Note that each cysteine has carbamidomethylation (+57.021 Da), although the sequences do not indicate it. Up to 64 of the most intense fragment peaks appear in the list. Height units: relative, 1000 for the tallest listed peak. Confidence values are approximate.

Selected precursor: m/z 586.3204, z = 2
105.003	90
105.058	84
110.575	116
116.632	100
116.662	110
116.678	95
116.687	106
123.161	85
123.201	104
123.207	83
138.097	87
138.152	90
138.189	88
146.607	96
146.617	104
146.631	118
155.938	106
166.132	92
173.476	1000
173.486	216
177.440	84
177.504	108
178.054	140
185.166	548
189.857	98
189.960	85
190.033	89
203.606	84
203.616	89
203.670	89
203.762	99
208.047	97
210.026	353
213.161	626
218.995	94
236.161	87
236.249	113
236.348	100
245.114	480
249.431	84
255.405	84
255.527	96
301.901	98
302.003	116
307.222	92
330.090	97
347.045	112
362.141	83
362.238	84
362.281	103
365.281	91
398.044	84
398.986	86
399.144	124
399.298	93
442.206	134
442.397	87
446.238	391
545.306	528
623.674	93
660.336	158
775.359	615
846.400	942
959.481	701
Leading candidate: VLIADDVPSSR
Probability: 99%
Molecular formula: C50H86N14O18
Monoisotopic mass: 1170.6245 Da
Share of listed intensity explained: 39%
Backbone bonds with an ion: 6 of 10
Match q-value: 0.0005
Protein match: Response regulator (DVU_2580, Q728M3)
Residues: 773-783
Taxon: Nitratidesulfovibrio vulgaris
Order taken from the database: V1-L2, P8-R11
Fragment matches:
y8 846.400
y9 959.481
b2 213.161
y7 775.359
a2 185.166
y5 545.306
y4 446.238
y6 660.336

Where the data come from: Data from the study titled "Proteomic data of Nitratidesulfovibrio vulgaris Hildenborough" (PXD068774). Species of origin: Nitratidesulfovibrio vulgaris str. Hildenborough. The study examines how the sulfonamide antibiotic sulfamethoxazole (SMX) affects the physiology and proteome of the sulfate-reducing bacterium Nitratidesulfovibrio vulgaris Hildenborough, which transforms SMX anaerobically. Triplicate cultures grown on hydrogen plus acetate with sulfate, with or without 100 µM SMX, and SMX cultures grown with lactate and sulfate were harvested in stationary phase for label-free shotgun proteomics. The sample: strain: Hildenborough DSM 644; material: whole cell pellet; treatment: no sulfamethoxazole; dose: 0 µM; medium: hydrogen, acetate, sulfate; time: day 31, late stationary phase; extract: tryptic digest of crude extract. Digested with trypsin. The instrument in this experiment was Orbitrap Fusion; ions were fragmented by HCD.